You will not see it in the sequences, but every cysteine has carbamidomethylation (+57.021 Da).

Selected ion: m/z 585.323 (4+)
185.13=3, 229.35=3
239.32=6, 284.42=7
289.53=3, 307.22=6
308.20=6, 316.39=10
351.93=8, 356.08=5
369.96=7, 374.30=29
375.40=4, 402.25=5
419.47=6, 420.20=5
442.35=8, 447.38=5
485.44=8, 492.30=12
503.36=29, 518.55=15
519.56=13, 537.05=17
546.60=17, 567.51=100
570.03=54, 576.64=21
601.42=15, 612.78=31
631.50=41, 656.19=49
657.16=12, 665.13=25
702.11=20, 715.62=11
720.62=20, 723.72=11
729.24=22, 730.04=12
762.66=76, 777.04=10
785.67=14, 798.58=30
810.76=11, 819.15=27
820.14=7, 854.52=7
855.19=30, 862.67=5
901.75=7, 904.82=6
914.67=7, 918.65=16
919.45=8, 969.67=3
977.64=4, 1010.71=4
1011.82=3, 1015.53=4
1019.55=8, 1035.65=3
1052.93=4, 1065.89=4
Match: LKAEAE(me)LLQQQKELAQEQAR (more likely than not, 70%); else LKAE(me)AELLQQQKELAQEQAR (less likely, 15%)
Same sequence; the site is what is uncertain.
Observed mass: 2337.263 Da
Explained peaks for the leading candidate: y3 = 374.30, y4 = 503.36, y5 = 631.50, y5^2+ = 316.39, y6^2+ = 351.93, y9^2+ = 537.05, y11^2+ = 665.13, y12^2+ = 729.24, y13^2+ = 785.67, b4 = 442.35, b9 = 1010.71, b10^2+ = 570.03, b13^2+ = 762.66, b14^2+ = 819.15, b14^3+ = 546.60, b16^2+ = 918.65, b16^3+ = 612.78, y3 M+1 = 375.40, b9 M+1 = 1011.82

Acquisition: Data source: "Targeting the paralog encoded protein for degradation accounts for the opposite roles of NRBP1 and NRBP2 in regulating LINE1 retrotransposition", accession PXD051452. Source organism: Homo sapiens. CHAPS lysis, anti-NRBP1/2 or IgG immunoprecipitation on Protein G Dynabeads, 4–12% Bis-Tris gel, in-gel trypsin digestion; nanoLC C18 on LTQ Orbitrap XL (TOP5) or Orbitrap Elite (TOP25), data-dependent acquisition. The sample: strain: MCF-7; material: cells; extract: immunoprecipitate, in-gel trypsin digest. Proteins were digested with trypsin. Low-resolution MS/MS; allow 0.5 m/z on fragment masses.